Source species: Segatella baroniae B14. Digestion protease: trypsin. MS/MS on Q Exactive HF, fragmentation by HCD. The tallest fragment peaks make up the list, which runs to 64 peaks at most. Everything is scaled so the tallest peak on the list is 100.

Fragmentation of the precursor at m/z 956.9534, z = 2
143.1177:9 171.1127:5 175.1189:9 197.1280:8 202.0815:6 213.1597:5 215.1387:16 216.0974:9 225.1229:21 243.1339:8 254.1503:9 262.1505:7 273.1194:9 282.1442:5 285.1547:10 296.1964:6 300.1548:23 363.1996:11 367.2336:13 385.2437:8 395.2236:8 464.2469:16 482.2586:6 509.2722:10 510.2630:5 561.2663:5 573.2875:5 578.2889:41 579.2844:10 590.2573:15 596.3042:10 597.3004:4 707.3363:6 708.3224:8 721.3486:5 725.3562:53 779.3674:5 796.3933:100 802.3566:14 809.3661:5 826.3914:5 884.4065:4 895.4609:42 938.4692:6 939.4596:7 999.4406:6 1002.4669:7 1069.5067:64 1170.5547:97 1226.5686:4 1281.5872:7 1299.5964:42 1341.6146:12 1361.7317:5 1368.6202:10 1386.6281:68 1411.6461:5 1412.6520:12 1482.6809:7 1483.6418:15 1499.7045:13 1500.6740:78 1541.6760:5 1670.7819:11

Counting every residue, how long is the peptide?
Peptide length = 17 residues.

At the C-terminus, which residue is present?
Residue: arginine (R).

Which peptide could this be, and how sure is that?
ELGLNSETC(+71.04)VAFNTTSR
Conf.: 0.90

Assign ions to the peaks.
175.1189: y1, 262.1505: y2, 363.1996: y3, 464.2469: y4, 578.2889: y5, 725.3562: y6, 796.3933: y7, 895.4609: y8, 1069.5067: y9, 1170.5547: y10, 1299.5964: y11, 1386.6281: y12, 1500.6740: y13, 1670.7819: y15, 243.1339: b2, 300.1548: b3, 561.2663: y5-NH3, 779.3674: y7-NH3, 1281.5872: y11-H2O, 1368.6202: y12-H2O, 1483.6418: y13-NH3, 225.1229: b2-H2O, 282.1442: b3-H2O, 395.2236: b4-H2O, 509.2722: b5-H2O, 596.3042: b6-H2O, 826.3914: b8-H2O, 215.1387: a2, 143.1177: internal-LG-CO, 171.1127: internal-LG, 202.0815: internal-NS, 216.0974: internal-NT, 285.1547: internal-GLN

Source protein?
Phosphoenolpyruvate carboxykinase (ATP) (pckA, D8DZS4), residues 178 to 194.

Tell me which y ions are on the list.
y1, y2, y3, y4, y5, y6, y7, y8, y9, y10, y11, y12, y13 and y15.

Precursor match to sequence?
The expected m/z is 956.9571, making the error -3.9 ppm.

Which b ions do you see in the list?
b2 and b3.